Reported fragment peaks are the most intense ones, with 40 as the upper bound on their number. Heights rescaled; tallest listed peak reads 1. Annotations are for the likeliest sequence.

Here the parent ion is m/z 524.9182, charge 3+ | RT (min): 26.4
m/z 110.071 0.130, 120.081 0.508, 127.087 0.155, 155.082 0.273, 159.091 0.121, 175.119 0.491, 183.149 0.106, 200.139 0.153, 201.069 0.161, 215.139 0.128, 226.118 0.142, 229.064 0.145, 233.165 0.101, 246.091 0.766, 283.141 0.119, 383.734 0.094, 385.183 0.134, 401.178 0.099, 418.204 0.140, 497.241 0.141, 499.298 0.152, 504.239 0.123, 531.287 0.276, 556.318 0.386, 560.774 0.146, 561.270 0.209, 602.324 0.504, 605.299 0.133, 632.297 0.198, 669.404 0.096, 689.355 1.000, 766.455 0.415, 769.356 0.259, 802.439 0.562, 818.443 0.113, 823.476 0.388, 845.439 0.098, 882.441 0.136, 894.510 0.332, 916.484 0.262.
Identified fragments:
y1 +R	175.119
y4 +EAE	504.239
y5 +Q	632.297
y6 +H	769.356
y6++	385.183
y7 +L	882.441
y10++ +AQQ	605.299
y8-NH3++	497.241
y9-H2O++	560.774
y9-NH3++	561.270
immonium H	110.071
immonium F	120.081
Matches:
  ESFAQQLHQEAER, near certain, 99%
Modified residues: none
Precursor mass error: -0.0 ppm
Intensity explained: 26%
Cleavages seen: 6 of 12

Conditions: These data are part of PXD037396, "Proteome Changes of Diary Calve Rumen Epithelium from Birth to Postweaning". Material from Bos taurus was analysed. The peptides come from proteins digested with trypsin. The fragmentation method was HCD, and the measurements were made on Q Exactive HF.